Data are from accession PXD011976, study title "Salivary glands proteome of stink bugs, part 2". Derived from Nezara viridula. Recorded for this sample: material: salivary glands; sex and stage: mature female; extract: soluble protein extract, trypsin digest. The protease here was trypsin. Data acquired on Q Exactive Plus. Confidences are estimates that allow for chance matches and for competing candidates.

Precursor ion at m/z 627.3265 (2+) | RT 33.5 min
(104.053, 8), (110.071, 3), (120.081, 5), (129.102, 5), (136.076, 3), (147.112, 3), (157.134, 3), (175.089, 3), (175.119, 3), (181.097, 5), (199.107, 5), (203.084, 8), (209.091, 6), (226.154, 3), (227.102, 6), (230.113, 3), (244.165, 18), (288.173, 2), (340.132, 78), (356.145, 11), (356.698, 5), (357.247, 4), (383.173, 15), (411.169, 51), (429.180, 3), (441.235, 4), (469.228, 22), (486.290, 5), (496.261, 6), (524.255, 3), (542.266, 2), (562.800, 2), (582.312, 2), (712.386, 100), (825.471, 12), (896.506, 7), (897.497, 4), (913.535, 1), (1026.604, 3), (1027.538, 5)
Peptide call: EPMAIPEELPK [99%]
Modified residues: none; Calculated monoisotopic mass: 1252.6373 Da; Precursor mass error: +0.9 ppm; Intensity explained: 86%; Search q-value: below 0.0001; Protein: Transmembrane 9 superfamily member (NEZAVI_LOCUS819, A0A9P0DYZ5)
Peak annotations: 712.386 (y6), 340.132 (b3-18), 411.169 (b4-18), 469.228 (internal-IPEE), 244.165 (y2), 825.471 (y7), 356.145 (internal-PEE), 104.053 (immonium M), 203.084 (internal-MA), 896.506 (y8), 209.091 (b2-18), 227.102 (b2), 129.102 (y1-18), 199.107 (a2), 1027.538 (y9), 356.698 (y6^2), 486.290 (y4), 357.247 (y3), 147.112 (y1), 524.255 (b5-18), 226.154 (y2-18), 429.180 (b4), 175.089 (internal-MA-28), 562.800 (y10^2), 542.266 (b5)